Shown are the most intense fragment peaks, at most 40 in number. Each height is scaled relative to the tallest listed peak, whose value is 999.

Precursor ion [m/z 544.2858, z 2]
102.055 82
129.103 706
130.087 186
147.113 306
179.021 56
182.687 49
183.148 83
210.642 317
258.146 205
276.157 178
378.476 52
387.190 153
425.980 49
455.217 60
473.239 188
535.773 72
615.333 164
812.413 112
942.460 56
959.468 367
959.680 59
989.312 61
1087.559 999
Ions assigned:
- y1, 147.113
- y2, 276.157
- y5, 615.333
- y9, 959.468
- b5, 473.239
- b8, 812.413
- y1-H2O, 129.103
- y1-NH3, 130.087
- y2-H2O, 258.146
- y3-H2O, 387.190
- y9-NH3, 942.460
- b5-H2O, 455.217
- precursor-NH3++, 535.773
- precursor, 1087.559
- immonium E, 102.055
Sequence: KGGETPIEEK
Confidence in the match: probable
Could also be: nothing close
Mods: none | Formula: C46H78N12O18 | Calculated mass: 1086.5557 Da | Bonds covered: 4 of 9 | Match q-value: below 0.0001 | Species: Bacillus subtilis | Order not fixed by the main ion series: G2-T5, P6-E8

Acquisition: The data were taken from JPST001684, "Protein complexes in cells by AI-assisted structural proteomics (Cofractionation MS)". The sample was taken from Bacillus subtilis subsp. subtilis str. 168. The sample: strain: 168. Digestion: trypsin. Instrument for these spectra: Q Exactive.